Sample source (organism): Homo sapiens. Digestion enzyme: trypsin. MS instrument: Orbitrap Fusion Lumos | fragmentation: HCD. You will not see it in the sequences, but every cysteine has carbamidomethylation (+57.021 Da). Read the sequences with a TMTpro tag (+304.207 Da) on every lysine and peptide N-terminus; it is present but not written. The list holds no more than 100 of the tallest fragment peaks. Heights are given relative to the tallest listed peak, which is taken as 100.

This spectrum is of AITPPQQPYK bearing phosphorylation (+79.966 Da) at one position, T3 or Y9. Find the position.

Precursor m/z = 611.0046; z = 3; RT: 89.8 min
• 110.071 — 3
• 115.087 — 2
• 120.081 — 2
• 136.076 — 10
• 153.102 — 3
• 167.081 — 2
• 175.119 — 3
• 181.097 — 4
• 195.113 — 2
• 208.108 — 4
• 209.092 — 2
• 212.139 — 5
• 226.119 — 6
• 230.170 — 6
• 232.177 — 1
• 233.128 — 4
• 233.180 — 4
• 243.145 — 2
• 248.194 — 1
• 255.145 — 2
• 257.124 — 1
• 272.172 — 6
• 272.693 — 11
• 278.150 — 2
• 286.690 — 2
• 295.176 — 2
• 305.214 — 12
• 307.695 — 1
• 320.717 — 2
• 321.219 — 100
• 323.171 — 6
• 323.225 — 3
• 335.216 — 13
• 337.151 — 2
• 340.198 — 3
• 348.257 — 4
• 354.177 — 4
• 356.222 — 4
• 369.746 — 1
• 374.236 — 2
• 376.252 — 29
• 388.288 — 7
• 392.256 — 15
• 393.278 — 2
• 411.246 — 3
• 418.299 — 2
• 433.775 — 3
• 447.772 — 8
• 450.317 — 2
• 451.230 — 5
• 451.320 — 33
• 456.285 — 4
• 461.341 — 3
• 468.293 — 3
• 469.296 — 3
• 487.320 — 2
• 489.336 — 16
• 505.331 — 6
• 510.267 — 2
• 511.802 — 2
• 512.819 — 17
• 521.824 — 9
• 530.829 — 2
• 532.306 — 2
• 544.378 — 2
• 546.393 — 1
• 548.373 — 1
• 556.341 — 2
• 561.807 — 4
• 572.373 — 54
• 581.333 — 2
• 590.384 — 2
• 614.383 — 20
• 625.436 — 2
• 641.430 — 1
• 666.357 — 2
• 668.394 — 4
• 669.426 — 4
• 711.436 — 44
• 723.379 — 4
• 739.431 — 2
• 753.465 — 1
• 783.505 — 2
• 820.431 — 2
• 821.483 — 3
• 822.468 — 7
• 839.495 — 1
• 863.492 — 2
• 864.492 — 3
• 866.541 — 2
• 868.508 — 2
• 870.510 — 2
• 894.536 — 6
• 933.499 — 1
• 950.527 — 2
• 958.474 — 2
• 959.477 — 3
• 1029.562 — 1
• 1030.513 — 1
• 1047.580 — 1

A modification at T3 accounts for y_3^2+ at 356.222, y_2 at 614.383 and y_3 at 711.436, whereas one at Y9 does not. The peptide is AIT(ph)PPQQPYK, with the modification on T3.

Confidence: very high
Assignments: b_3-H3PO4 = 572.373, y_3 = 711.436, y_1 = 451.320, b_1 = 376.252, y_2 = 614.383, b_2 = 489.336, whole tag = 305.214, Y immonium = 136.076, y_4-NH3 = 822.468, int. PPQ = 323.171, b_6-H3PO4 = 894.536, int. PPQQ = 451.230, int. PQQ = 354.177, b_4-H3PO4 = 669.426, a_1 = 348.257, y_3^2+ = 356.222, a_2 = 461.341, y_4-H2O = 821.483, y_5-NH3 = 950.527, y_7^2+ = 581.333, y_6-NH3 = 1047.580, y_4 = 839.495, y_2^2+ = 307.695